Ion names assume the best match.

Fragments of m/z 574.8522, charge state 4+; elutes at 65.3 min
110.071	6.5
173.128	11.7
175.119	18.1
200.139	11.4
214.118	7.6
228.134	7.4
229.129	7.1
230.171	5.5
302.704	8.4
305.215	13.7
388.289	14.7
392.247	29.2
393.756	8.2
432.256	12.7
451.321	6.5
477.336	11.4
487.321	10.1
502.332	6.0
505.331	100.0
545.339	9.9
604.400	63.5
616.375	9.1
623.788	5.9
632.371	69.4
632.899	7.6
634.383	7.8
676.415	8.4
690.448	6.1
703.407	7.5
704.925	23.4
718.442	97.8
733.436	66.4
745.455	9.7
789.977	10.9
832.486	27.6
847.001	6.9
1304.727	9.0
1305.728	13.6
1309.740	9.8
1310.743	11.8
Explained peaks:
y1+ +R: 175.119
y4+ +SVA: 432.256
y5+ +I: 545.339
y6+ +S: 632.371
y7+ +I: 745.455
y8+ +S: 832.486
y9++ +K[TMTpro]: 632.899
y10++ +S: 676.415
y11++ +G: 704.925
y12++ +G: 733.436
y13++ +L: 789.977
y14++ +N: 847.001
b1+ +[TMTpro]-S: 392.247
b2+ +L: 505.331
b3+ +V: 604.400
b4+ +N: 718.442
y2-NH3+: 229.129
b2-H2O+: 487.321
a2+: 477.336
a4+: 690.448
int NL-CO: 200.139
int VN: 214.118
int NL: 228.134
int GGSK[TMTpro]: 634.383
intact tag: 305.215
What it could be:
- [TMTpro]-SLVNLGGSK[TMTpro]SISISVAR [secure, 99%]
Formula: C88[13C]14H180N24[15N]4O30 | Calculated mass: 2295.3771 Da | Error: +1.1 ppm | Bond coverage: 14 of 16 | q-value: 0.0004

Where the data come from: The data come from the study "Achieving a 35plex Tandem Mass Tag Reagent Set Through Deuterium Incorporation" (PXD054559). Sample from Homo sapiens. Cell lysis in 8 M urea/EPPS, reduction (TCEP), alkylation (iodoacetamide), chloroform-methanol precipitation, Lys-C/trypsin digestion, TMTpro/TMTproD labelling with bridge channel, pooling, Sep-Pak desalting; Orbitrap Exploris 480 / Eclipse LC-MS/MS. Conditions of this sample: material: cells. Protein digestion was performed with trypsin. The data were collected using HCD fragmentation.